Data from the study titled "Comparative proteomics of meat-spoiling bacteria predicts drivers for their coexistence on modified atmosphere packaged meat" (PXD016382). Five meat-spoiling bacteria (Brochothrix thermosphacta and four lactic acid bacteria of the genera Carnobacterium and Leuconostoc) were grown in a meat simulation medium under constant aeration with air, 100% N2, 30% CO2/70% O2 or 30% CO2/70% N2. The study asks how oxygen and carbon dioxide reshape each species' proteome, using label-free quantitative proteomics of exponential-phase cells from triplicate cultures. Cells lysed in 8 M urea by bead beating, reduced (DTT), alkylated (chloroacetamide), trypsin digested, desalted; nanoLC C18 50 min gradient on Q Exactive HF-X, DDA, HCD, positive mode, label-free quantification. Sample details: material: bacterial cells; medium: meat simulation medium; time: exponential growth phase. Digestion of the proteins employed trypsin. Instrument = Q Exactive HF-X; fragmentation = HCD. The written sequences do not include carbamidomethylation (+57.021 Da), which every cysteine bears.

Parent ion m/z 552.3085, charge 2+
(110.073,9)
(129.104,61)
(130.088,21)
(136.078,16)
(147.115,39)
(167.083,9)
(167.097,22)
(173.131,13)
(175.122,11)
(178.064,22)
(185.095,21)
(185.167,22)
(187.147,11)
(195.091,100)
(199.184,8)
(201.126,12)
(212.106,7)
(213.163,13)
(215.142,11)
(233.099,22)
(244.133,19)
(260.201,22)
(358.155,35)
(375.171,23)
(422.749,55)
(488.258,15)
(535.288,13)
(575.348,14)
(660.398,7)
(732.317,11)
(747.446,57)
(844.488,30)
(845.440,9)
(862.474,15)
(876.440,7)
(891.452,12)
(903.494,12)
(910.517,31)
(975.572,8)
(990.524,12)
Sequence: LSDNVVEVTK [fairly high, 90%]
Precursor mass error: +14.0 ppm
Order taken from the database: D3-V5, V6-T9
Ion assignments:
(110.073,9) ?
(129.104,61) y1-H2O
(130.088,21) y1-NH3
(136.078,16) ?
(147.115,39) y1
(167.083,9) ?
(167.097,22) ?
(173.131,13) a2
(175.122,11) ?
(178.064,22) ?
(185.095,21) ?
(185.167,22) ?
(187.147,11) ?
(195.091,100) ?
(199.184,8) ?
(201.126,12) b2
(212.106,7) ?
(213.163,13) ?
(215.142,11) ?
(233.099,22) ?
(244.133,19) ?
(260.201,22) ?
(358.155,35) ?
(375.171,23) ?
(422.749,55) ?
(488.258,15) ?
(535.288,13) ?
(575.348,14) y5
(660.398,7) ?
(732.317,11) ?
(747.446,57) ?
(844.488,30) ?
(845.440,9) ?
(862.474,15) ?
(876.440,7) ?
(891.452,12) ?
(903.494,12) y8
(910.517,31) ?
(975.572,8) ?
(990.524,12) y9
Probable second peptide in the scan: GHYPNYILK, charge 2, m/z 552.80; its peaks: b2 195.091, y2 260.201, b3 358.155, b6 732.317, y6 747.446, y7 910.517